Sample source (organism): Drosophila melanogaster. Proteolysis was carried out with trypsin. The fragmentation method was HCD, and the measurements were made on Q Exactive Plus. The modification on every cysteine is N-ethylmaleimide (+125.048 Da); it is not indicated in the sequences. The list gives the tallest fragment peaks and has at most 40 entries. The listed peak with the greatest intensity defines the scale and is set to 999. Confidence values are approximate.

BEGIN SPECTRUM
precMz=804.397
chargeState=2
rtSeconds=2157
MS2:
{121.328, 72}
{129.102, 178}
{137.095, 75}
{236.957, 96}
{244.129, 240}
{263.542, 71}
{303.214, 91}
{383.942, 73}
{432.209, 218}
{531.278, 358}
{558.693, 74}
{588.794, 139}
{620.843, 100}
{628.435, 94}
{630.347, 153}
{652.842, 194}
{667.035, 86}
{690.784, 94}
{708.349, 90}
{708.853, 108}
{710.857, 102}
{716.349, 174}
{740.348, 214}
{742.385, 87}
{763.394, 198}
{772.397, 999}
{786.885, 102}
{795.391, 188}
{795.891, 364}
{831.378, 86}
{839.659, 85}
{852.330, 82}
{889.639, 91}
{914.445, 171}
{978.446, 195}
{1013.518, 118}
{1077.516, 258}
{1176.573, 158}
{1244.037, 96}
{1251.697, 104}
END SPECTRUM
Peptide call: STDKVVFDEHM[Oxidation]RK, probability 99%
Formula: C68H110N20O23S | Calculated mass: 1606.7773 Da | Bond coverage: 7 of 12 | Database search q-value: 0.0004 | Protein: LD15904p (pzg, Q9VP57)
Identified fragments: {"129.102": "y1-H2O", "303.214": "y2", "432.209": "b4", "531.278": "b5", "588.794": "y9++", "620.843": "y10-CH4SO++", "630.347": "b6", "652.842": "y10++", "716.349": "y5", "772.397": "precursor-CH4SO++", "795.391": "precursor-H2O++", "831.378": "y6", "914.445": "y7-CH4SO", "978.446": "y7", "1013.518": "y8-CH4SO", "1077.516": "y8", "1176.573": "y9"}